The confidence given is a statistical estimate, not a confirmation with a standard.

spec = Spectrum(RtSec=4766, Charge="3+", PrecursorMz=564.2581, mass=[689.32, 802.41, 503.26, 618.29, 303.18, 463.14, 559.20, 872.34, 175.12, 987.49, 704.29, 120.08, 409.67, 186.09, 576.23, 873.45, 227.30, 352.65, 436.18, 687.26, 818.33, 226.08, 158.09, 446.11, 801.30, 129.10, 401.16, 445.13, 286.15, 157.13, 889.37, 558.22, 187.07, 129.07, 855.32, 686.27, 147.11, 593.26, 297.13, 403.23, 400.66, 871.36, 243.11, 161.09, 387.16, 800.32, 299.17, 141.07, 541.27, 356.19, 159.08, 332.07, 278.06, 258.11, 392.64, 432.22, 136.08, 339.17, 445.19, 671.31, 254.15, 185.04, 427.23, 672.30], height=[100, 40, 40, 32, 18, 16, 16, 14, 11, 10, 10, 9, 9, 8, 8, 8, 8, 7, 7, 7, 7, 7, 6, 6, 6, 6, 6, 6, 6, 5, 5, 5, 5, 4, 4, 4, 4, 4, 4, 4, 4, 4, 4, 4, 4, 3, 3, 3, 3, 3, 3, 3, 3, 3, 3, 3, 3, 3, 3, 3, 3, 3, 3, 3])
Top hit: QC[+45.9877]ANLQNAIADAEQR (99%)
Chemical formula: C66H111N23O25S2; Theoretical neutral mass: 1689.7563 Da; Precursor mass error: -2.3 ppm; Bonds covered: 12 of 14; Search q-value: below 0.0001; From protein: Keratin, type II cytoskeletal 5 (KRT5, P13647); Position in protein: 406-420; Species: Homo sapiens; Residues whose order the peaks leave open: Q1-C2, A3-N4
Fragment annotation: 158.09 -> y_1-NH3, 159.08 -> AD-CO internal, 175.12 -> y_1, 186.09 -> AN internal, 187.07 -> AD internal, 243.11 -> QN internal, 258.11 -> EQ internal, 278.06 -> b_2, 286.15 -> y_2-NH3, 299.17 -> ANL internal, 303.18 -> y_2, 332.07 -> b_3-NH3, 356.19 -> NLQ internal, 387.16 -> ADAE internal, 427.23 -> ANLQ internal, 432.22 -> y_3, 445.13 -> b_4-H2O, 446.11 -> b_4-NH3, 463.14 -> b_4, 503.26 -> y_4, 558.22 -> b_5-H2O, 559.20 -> b_5-NH3, 576.23 -> b_5, 618.29 -> y_5, 671.31 -> y_6-H2O, 672.30 -> y_6-NH3, 686.27 -> b_6-H2O, 687.26 -> b_6-NH3, 689.32 -> y_6, 704.29 -> b_6, 800.32 -> b_7-H2O, 801.30 -> b_7-NH3, 802.41 -> y_7, 818.33 -> b_7, 871.36 -> b_8-H2O, 872.34 -> b_8-NH3, 873.45 -> y_8, 889.37 -> b_8, 987.49 -> y_9

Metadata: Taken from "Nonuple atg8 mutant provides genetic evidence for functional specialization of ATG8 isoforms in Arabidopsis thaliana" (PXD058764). Sample: Arabidopsis thaliana. Experimental condition: strain: Col-0; material: seedlings, 7-day-old; extract: streptavidin pull-down of biotinylated proteins, on-bead trypsin digest. The sample was digested using trypsin. Fragment spectra were generated by HCD and measured on Orbitrap Exploris 480.